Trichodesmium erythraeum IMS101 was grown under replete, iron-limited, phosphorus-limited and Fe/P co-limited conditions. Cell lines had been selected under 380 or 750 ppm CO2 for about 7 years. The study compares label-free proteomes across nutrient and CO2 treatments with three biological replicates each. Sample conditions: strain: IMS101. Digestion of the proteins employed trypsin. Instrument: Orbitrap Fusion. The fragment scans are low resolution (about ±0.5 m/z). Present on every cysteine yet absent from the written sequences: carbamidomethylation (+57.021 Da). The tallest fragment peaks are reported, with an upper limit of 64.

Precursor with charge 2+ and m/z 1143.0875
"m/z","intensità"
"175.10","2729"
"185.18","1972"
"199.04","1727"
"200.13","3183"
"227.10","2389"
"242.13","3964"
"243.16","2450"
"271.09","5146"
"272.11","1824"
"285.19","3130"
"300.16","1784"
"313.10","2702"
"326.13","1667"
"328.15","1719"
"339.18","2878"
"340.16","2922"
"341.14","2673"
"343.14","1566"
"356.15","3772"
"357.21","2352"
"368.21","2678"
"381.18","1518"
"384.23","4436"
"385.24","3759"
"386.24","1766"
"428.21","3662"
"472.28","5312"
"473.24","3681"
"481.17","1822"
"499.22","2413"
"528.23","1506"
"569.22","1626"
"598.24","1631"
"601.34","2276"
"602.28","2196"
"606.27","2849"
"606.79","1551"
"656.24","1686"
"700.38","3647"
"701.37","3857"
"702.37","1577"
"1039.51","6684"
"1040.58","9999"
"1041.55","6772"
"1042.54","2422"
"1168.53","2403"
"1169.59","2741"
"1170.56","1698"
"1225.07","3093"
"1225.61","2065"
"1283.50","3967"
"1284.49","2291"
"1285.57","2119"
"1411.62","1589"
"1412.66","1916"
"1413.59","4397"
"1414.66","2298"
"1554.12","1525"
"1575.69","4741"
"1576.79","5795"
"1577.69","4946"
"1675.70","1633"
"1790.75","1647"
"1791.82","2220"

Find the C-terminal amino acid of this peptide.
Arginine, symbol R.

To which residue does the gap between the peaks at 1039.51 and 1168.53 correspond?
Spacing 129.02 -> glutamate (E), residue mass 129.04.

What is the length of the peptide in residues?
Its length is 21 residues.

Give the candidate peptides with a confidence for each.
1) IAGAALDVYENEPLEVESPLR - 99%

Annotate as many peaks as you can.
175.10 = y1 | 185.18 = b2 | 242.13 = b3 | 285.19 = a4 | 313.10 = b4 | 368.21 = y3-NH3 | 384.23 = b5 | 472.28 = y4 | 601.34 = y5 | 700.38 = y6 | 1039.51 = y9 | 1168.53 = y10 | 1411.62 = y12

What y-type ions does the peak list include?
y1, y4, y5, y6, y9, y10 and y12.

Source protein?
D-3-phosphoglycerate dehydrogenase (Tery_4196, Q10X24), residues 248 to 268.

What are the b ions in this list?
b2, b3, b4 and b5.

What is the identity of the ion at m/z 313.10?
The peak at m/z 313.10 comes from b4, that is, the first 4 residues (IAGA), charge 1+.